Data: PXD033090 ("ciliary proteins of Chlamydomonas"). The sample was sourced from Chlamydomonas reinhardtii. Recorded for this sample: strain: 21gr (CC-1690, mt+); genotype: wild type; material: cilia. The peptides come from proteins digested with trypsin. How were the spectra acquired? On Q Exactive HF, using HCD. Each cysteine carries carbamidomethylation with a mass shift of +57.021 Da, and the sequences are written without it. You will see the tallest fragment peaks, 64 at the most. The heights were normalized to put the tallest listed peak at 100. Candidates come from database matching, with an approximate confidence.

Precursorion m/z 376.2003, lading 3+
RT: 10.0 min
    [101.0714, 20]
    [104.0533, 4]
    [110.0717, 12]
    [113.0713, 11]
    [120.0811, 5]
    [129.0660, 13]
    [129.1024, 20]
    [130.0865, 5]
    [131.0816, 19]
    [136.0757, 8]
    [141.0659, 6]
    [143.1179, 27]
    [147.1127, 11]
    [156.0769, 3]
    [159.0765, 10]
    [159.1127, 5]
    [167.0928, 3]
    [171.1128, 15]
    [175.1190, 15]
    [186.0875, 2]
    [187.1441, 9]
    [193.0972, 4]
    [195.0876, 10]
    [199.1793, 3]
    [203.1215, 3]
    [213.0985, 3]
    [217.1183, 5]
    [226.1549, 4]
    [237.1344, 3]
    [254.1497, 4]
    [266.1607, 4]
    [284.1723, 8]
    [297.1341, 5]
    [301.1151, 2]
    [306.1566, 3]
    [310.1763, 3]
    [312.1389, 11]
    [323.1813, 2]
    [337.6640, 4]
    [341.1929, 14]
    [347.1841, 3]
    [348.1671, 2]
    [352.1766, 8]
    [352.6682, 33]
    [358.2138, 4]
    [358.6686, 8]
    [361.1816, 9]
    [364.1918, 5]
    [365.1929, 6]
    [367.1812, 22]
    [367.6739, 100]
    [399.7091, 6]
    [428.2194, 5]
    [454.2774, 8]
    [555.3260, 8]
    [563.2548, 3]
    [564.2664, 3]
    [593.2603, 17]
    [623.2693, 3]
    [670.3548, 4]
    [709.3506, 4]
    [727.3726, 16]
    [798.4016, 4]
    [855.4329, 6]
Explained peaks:
* 147.1127 = y_1 +K
* 284.1723 = y_2 +H
* 341.1929 = y_3 +G
* 454.2774 = y_4 +L
* 555.3260 = y_5 +T
* 670.3548 = y_6 +D
* 727.3726 = y_7 +G
* 364.1918 = y_7++
* 399.7091 = y_8++ +A
* 855.4329 = y_9 +G
* 428.2194 = y_9++
* 159.0765 = b_2 +GT
* 129.1024 = y_1-H2O
* 130.0865 = y_1-NH3
* 266.1607 = y_2-H2O
* 323.1813 = y_3-H2O
* 141.0659 = b_2-H2O
* 254.1497 = b_3-H2O
* 131.0816 = a_2
* 186.0875 = internal GAG
* 301.1151 = internal GAGD
* 110.0717 = H immonium
Rank 1: GTLGAGDTLGHK
Estimated confidence: high
Molecular formula: C47H79N15O17
Theoretical neutral mass: 1125.5778 Da
Share of listed intensity explained: 29%
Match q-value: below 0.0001
Neutral mass: 1125.579 Da
Residues the ladder does not order: G1-T2